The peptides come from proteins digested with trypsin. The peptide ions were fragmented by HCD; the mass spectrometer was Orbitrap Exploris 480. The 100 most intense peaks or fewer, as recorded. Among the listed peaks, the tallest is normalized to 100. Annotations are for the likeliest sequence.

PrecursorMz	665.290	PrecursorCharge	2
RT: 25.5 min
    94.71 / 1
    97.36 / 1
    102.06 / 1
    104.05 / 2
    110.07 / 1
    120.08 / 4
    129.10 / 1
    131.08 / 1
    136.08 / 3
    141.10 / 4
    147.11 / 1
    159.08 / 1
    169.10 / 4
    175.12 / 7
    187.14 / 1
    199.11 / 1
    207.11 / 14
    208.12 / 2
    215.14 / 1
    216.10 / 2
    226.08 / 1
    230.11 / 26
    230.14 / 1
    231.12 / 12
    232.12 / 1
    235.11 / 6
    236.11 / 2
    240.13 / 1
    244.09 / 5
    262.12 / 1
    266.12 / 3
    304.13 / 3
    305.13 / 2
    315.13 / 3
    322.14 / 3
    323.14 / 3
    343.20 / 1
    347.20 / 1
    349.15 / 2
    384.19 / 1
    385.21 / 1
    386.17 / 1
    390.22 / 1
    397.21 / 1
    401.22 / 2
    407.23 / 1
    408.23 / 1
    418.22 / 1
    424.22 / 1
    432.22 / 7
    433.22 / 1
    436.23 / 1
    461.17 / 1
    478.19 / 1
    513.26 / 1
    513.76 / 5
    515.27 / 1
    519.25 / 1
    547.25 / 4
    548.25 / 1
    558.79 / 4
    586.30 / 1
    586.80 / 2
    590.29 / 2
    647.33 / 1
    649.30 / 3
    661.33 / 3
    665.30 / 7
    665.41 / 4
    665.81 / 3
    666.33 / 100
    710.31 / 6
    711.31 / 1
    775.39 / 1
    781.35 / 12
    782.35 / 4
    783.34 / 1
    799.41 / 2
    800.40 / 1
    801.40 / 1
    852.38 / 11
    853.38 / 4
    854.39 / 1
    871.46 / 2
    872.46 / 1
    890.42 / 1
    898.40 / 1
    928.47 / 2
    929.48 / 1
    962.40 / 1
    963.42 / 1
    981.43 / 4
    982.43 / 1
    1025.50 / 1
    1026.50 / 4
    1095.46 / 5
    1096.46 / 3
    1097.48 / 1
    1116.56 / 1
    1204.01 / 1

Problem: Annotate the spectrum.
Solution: 102.06 is immonium E, 120.08 is immonium F, 136.08 is immonium Y, 175.12 is y1, 207.11 is a2, 208.12 is a2+i, 216.10 is internal-NE-CO, 226.08 is internal-NE-H2O, 235.11 is b2, 236.11 is b2+i, 244.09 is internal-NE, 262.12 is internal-FN, 315.13 is internal-NEA, 349.15 is b3, 432.22 is y4, 433.22 is y4+i, 461.17 is b4-NH3, 478.19 is b4, 547.25 is y5, 548.25 is y10²⁺, 710.31 is y6, 711.31 is y6+i, 781.35 is y7, 782.35 is y7+i, 852.38 is y8, 853.38 is y8+i, 854.39 is y8+2i, 963.42 is y9-H2O, 981.43 is y9, 982.43 is y9+i, 1095.46 is y10, 1096.46 is y10+i

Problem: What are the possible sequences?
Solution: SFNEAAYN[Deamidated]GAER
Assignment confidence: 0.99

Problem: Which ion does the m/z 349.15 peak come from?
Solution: m/z 349.15 is assigned as b3, that is, the first 3 residues (SFN), charge 1+.

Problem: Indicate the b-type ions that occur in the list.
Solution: b2, b3 and b4.

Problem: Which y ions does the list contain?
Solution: y1, y4, y5, y6, y7, y8, y9 and y10.